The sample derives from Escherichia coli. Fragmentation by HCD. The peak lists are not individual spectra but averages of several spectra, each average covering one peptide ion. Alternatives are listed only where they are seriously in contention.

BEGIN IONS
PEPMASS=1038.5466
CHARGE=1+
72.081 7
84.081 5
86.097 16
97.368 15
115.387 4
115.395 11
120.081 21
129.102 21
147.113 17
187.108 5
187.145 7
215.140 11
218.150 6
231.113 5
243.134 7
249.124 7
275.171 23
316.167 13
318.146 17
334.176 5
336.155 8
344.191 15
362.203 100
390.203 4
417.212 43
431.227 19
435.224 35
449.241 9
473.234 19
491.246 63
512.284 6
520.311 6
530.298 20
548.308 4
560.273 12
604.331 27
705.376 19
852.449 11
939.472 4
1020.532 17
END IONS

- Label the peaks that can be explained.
  Imm-V at 72.081 | Imm-K-NH3 at 84.081 | Imm-L/I at 86.097 | Imm-F at 120.081 | y1-H2O at 129.102 | y1 at 147.113 | b2 at 187.108 | internal TI-CO at 187.145 | internal TI at 215.140 | y2 at 218.150 | internal FT-H2O at 231.113 | internal IE at 243.134 | internal FT at 249.124 | y3 at 275.171 | internal SFT-H2O at 318.146 | b3 at 334.176 | internal SFT at 336.155 | y4-H2O at 344.191 | y4 at 362.203 | b4 at 435.224 | internal SFTI at 449.241 | y5-H2O at 473.234 | y5 at 491.246 | a5 at 520.311 | b5-H2O at 530.298 | b5 at 548.308 | y6 at 604.331 | y7 at 705.376 | y8 at 852.449 | y9 at 939.472 | prec-H2O at 1020.532

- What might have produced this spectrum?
  VSFTIESGAK
ID confidence: 0.99

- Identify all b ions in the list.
  b2, b3, b4 and b5.